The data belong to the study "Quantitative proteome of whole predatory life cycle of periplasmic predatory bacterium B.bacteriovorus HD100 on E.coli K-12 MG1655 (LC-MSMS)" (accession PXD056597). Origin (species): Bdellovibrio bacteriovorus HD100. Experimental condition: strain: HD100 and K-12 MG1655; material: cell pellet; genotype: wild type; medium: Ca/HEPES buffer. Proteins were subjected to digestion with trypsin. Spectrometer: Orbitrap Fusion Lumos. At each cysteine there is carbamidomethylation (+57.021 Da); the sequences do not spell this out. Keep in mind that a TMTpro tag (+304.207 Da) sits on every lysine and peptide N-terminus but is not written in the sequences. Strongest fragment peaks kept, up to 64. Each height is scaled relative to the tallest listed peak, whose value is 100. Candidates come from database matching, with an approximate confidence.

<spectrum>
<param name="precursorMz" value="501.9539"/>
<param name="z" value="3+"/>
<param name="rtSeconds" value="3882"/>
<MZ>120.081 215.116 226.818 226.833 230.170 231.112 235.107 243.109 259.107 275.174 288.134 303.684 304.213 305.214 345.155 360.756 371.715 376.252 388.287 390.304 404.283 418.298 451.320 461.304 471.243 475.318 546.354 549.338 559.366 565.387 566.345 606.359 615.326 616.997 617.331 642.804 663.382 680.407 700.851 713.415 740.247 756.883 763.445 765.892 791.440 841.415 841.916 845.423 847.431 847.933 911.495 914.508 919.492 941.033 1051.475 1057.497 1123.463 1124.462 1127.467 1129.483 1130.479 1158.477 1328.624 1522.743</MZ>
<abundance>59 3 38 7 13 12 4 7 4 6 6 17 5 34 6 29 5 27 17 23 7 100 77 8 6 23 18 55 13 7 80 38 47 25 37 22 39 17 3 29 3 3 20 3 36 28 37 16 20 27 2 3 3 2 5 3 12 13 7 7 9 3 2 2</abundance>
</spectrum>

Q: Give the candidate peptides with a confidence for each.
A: IMGGQFDK (confidence 99%)

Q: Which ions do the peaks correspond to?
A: imm(F) at 120.081 | internal GGQ at 243.109 | cleaved tag at 305.214 | a1 at 390.304 | b1 at 418.298 | y1 at 451.320 | b2 at 549.338 | y2 at 566.345 | b3 at 606.359 | b4 at 663.382 | y3 at 713.415 | a5 at 763.445 | b5 at 791.440

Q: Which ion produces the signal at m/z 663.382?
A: The peak at m/z 663.382 is the ion b4, which here means the first 4 residues (IMGG), charge 1+.

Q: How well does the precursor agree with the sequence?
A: The theoretical value, m/z 501.9544, yields a relative error of -0.9 ppm.

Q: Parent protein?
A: Putative signal peptide protein containing LysM motif (Bd2473, Q6MKC8), residues 411 to 418.